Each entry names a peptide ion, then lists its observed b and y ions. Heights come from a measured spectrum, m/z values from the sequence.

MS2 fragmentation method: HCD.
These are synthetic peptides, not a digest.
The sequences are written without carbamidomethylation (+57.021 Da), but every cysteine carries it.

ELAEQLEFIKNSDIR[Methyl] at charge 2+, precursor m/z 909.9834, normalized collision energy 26
189.135[5] = y1
243.134[1] = b2
302.219[100] = y2
314.171[4] = b3
417.246[1] = y3
443.214[5] = b4
504.278[1] = y4
568.309[1] = y9(2+)
571.272[9] = b5
618.321[15] = y5
624.851[2] = y10(2+)
684.356[10] = b6
688.880[12] = y11(2+)
746.416[25] = y6
753.402[13] = y12(2+)
788.920[23] = y13(2+)
813.399[8] = b7
845.462[8] = y14(2+)
859.500[15] = y7
960.467[7] = b8
1006.568[27] = y8
1073.551[5] = b9
1135.611[26] = y9
1248.695[16] = y10
1376.753[8] = y11
1505.796[2] = y12
1517.748[55] = b13
1576.833[1] = y13
1630.832[2] = b14

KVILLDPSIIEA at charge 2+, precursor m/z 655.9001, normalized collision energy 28
219.098[25] = y2
228.171[2] = b2
332.182[22] = y3
341.255[8] = b3
433.771[3] = b8(2+)
454.339[10] = b4
490.313[9] = b9(2+)
546.855[9] = b10(2+)
567.423[39] = b5
611.376[7] = b11(2+)
629.350[11] = y6
682.450[27] = b6
744.377[9] = y7
857.461[1] = y8
866.535[23] = b8
970.546[2] = y9
979.619[100] = b9
1092.703[63] = b10
1221.745[1] = b11

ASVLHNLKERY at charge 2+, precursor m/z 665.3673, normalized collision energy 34
159.076[16] = b2
182.081[2] = y1
258.145[32] = b3
338.182[25] = y2
371.229[7] = b4
411.727[6] = y6(2+)
432.259[5] = b8(2+)
467.225[16] = y3
480.257[94] = y7(2+)
508.288[14] = b5
536.799[40] = y8(2+)
574.830[12] = b10(2+)
586.333[14] = y9(2+)
595.320[27] = y4
622.331[11] = b6
629.849[13] = y10(2+)
708.404[36] = y5
735.415[6] = b7
822.447[100] = y6
959.506[91] = y7
1072.590[32] = y8
1171.658[4] = y9